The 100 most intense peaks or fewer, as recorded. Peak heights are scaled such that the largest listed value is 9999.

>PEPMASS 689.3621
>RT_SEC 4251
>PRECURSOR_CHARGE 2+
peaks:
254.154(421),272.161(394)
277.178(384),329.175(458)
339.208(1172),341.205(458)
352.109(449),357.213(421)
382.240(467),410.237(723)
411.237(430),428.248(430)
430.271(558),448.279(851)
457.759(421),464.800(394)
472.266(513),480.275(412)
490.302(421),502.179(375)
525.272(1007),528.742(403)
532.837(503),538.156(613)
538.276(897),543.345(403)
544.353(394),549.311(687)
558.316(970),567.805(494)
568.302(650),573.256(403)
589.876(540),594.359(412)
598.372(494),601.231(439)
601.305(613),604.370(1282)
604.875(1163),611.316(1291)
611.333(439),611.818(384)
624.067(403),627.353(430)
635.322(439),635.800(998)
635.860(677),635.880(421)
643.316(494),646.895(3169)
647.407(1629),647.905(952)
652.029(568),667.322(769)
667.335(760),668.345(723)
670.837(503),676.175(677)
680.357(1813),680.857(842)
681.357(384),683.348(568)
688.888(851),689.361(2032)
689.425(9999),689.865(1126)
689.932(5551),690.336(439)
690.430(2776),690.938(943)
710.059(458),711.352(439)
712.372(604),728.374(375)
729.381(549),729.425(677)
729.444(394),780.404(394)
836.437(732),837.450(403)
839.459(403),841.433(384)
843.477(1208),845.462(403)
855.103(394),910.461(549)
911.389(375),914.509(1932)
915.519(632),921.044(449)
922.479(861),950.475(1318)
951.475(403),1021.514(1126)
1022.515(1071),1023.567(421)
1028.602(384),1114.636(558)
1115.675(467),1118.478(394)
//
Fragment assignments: none made
Hits: unassigned
Measured neutral mass: 1376.710 Da

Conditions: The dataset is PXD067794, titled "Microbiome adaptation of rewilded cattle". organism=Bos taurus. The study examines the gut microbiome of a herd of rewilded cattle foraging on forest plants, grasses and seaweeds, using metagenomics, metaproteomics and plant DNA sequencing. Faecal samples from one collection period were analysed by metaproteomics to see which forages are digested and how microbial functions look. Conditions of this sample: material: feces; setting: rewilded free-ranging herd, forest and coastal foraging; extract: microbial cell protein, in-gel tryptic digest. The sample was digested using trypsin. The mass spectrometer used for acquisition was timsTOF Pro.